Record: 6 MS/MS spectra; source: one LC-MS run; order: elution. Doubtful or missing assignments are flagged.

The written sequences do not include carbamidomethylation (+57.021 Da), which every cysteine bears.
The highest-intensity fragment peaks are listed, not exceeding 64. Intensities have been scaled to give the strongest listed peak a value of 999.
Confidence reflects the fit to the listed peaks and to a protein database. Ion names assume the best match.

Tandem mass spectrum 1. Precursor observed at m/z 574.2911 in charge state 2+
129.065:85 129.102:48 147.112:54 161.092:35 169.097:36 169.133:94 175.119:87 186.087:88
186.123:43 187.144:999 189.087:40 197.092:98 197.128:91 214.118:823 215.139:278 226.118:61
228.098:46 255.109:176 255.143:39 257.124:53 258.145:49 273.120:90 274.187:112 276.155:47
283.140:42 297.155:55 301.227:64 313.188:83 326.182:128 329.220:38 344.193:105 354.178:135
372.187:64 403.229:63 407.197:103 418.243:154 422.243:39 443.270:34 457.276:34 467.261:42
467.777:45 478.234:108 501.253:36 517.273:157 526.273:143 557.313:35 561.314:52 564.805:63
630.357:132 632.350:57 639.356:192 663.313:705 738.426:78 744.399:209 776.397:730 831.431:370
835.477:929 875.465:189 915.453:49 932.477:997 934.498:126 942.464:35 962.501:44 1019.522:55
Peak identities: 129.065 -> b2, 129.102 -> y1-18, 147.112 -> y1, 186.087 -> b3, 255.109 -> b4-18, 257.124 -> int(GQA), 258.145 -> y2-18, 273.120 -> b4, 276.155 -> y2, 344.193 -> a5, 354.178 -> b5-18, 372.187 -> b5, 407.197 -> y3, 467.261 -> b6-18, 478.234 -> y4, 501.253 -> y10-18^2, 663.313 -> y6, 776.397 -> y7, 875.465 -> y8, 962.501 -> y9, 1019.522 -> y10
ID: AGGSVLGQAMEK (secure)
Precursor error: -2.3 ppm; Protein match: Lanosterol 14-alpha demethylase (CYP51A1, Q16850); Taxon: Homo sapiens; Termini: one end was not made by the enzyme; Order not shown by the fragments: A1-G2, G7-Q8

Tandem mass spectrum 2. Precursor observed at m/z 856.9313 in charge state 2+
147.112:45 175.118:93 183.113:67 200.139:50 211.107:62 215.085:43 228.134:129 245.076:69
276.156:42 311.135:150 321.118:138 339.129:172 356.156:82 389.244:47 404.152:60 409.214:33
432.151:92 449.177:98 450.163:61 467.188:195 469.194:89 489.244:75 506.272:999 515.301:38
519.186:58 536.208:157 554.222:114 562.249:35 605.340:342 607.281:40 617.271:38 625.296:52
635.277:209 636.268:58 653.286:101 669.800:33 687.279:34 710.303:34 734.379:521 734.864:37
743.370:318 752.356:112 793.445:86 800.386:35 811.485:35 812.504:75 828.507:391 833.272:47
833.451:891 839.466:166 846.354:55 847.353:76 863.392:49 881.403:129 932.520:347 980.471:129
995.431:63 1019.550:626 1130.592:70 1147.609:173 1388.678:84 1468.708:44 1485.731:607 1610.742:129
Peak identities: 175.118 -> y1, 200.139 -> a2, 211.107 -> b2-17, 228.134 -> b2, 339.129 -> int(PD(-h2o)GS), 467.188 -> int(PD(-h2o)GSQ), 489.244 -> y4-17, 506.272 -> y4, 554.222 -> int(PD(-h2o)GSQS), 605.340 -> y5, 734.379 -> y6, 743.370 -> y14^2, 800.386 -> y15^2, 833.451 -> y7, 863.392 -> b9-17, 932.520 -> y8, 1019.550 -> y9, 1130.592 -> y10-17, 1147.609 -> y10, 1388.678 -> y13, 1468.708 -> y14-17, 1485.731 -> y14
ID: INPD(-h2o)GSQSVVEVPYAR (favoured); alternatively INPDGS(-h2o)QSVVEVPYAR (outside chance)
Protein match: Protein canopy homolog 2 (CNPY2, Q9Y2B0); Taxon: Homo sapiens

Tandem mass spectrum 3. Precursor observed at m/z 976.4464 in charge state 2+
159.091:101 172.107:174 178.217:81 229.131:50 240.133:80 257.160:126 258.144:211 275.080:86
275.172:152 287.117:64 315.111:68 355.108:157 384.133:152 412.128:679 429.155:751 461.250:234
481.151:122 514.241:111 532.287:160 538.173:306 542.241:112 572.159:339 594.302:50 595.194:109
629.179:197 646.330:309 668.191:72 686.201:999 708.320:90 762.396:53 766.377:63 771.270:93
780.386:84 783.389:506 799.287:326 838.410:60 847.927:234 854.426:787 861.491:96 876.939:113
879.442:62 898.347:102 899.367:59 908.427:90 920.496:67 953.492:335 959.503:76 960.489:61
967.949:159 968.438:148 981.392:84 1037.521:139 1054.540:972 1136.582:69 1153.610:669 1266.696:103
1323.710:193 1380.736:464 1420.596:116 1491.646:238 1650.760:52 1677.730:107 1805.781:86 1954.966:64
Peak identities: -
ID: not identified

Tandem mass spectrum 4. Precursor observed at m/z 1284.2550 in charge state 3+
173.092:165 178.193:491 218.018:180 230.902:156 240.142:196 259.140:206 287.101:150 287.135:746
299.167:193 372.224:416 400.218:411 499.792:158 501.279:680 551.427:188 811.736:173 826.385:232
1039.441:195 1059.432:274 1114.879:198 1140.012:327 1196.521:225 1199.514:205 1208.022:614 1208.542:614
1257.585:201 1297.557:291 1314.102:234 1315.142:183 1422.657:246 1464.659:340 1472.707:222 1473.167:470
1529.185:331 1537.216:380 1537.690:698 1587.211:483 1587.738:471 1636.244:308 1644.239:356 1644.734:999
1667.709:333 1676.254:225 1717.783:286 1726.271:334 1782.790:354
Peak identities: 173.092 -> b2, 259.140 -> a3, 287.135 -> b3, 372.224 -> a4, 400.218 -> b4, 501.279 -> y4, 1039.441 -> y17^2, 1059.432 -> y8, 1196.521 -> y9, 1199.514 -> y20-17^2, 1208.022 -> y20^2, 1257.585 -> y21^2, 1297.557 -> y10, 1314.102 -> y22^2, 1537.216 -> y26^2, 1644.239 -> y28^2, 1644.734 -> y28^2+i, 1667.709 -> y13, 1782.790 -> y14
ID: TANLYDVETSELVHSLTGHDQELTHCCTHPTQR with an M+1 precursor (favoured); alternatively TANLYDVETSELVHSLTGHDQ(deam)ELTHCCTHPTQR (outside chance)
Protein match: WD repeat-containing protein 37 (WDR37, Q9Y2I8); Taxon: Homo sapiens

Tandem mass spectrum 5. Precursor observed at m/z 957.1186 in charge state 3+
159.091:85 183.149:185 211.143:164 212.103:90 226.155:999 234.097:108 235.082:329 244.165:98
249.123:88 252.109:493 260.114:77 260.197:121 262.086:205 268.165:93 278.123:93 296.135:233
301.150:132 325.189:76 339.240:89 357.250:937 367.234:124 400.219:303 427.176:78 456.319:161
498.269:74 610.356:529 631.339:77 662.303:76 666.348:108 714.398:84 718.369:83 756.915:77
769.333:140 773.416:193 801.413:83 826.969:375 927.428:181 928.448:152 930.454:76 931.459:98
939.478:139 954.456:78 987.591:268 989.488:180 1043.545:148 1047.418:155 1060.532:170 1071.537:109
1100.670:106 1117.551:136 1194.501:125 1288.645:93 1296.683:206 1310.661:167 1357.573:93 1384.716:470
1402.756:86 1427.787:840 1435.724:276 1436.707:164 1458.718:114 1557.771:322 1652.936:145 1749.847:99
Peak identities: 278.123 -> b3-18, 296.135 -> b3, 301.150 -> y3, 325.189 -> int(PNL), 400.219 -> y4, 427.176 -> b4, 610.356 -> y6, 756.915 -> y14^2, 769.333 -> b7, 773.416 -> y7, 989.488 -> y9, 1047.418 -> b9, 1060.532 -> y10, 1194.501 -> b10, 1357.573 -> b11, 1384.716 -> y13
ID: GTHMENVYDFYKPNLASEYPIVD(-h2o)GK (probable)
Precursor error: -3.1 ppm; Protein match: Hydroxymethylglutaryl-CoA synthase, mitochondrial (HMGCS2, P54868); Taxon: Homo sapiens; Order not shown by the fragments: G1-H3, E5-V7, Y8-D9, P13-L15, S17-E18, P20-I21, D23-K25

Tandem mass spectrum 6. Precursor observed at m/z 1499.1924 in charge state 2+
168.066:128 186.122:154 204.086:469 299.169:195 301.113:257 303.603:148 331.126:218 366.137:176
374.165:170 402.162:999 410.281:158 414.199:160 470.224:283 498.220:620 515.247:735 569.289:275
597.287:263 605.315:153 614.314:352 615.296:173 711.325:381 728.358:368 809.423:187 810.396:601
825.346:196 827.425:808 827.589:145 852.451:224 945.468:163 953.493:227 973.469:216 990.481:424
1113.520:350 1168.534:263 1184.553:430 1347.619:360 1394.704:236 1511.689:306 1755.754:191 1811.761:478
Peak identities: 299.169 -> int(NAL), 301.113 -> int(DNA), 331.126 -> b3, 374.165 -> a4, 402.162 -> b4, 414.199 -> int(DNAL), 498.220 -> b5-17, 515.247 -> b5, 597.287 -> b6-17, 614.314 -> b6, 711.325 -> b7-17, 728.358 -> b7, 809.423 -> b8-18, 810.396 -> b8-17, 827.425 -> b8, 852.451 -> y7, 953.493 -> y8, 973.469 -> b9-17, 990.481 -> b9, 1113.520 -> y9, 1184.553 -> y10, 1347.619 -> y11, 1811.761 -> y15
ID: TDNALVNVYPVGEDYYACTETNFITK (secure)
Precursor error: -1.6 ppm; Protein match: Retinoid isomerohydrolase (RPE65, Q16518); Taxon: Homo sapiens; Termini: one end was not made by the enzyme; Order not shown by the fragments: T1-N3, P10-V11, G12-Y15, E20-K26

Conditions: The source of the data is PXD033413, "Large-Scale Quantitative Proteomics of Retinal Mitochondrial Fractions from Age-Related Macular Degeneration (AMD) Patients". Organism: Homo sapiens. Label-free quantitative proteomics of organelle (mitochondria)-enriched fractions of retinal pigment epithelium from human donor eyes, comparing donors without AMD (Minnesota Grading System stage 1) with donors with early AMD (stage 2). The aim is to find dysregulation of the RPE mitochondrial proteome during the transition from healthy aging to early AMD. Sample conditions: material: retinal pigment epithelium, organelle-enriched fraction; clinical group: early AMD (Minnesota Grading System stage 2). The digesting enzyme was trypsin. Analysis was carried out on Orbitrap Fusion Lumos.